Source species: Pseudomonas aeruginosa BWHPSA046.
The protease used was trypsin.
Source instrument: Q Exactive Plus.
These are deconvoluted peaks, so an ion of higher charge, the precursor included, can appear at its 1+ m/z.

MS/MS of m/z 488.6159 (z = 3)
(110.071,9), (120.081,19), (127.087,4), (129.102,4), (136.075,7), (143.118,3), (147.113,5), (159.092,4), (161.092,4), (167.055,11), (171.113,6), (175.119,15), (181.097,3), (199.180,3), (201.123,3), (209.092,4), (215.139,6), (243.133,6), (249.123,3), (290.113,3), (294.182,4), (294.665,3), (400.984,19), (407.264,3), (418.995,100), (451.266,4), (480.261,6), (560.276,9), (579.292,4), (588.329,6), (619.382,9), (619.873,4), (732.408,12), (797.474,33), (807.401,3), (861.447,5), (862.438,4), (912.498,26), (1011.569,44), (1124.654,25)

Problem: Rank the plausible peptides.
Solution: EPLLVDAGQPIRR
Conf.: 0.99
Alternative assignments: -

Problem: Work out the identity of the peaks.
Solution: 175.119 -> y1, 209.092 -> b2-H2O, 797.474 -> y7, 912.498 -> y8, 1011.569 -> y9, 1124.654 -> y10

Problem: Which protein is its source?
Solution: GTP cyclohydrolase 1 type 2 homolog (PA4445, Q9HVX2), residues 160 to 172.

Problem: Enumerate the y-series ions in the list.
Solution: y1, y7, y8, y9 and y10.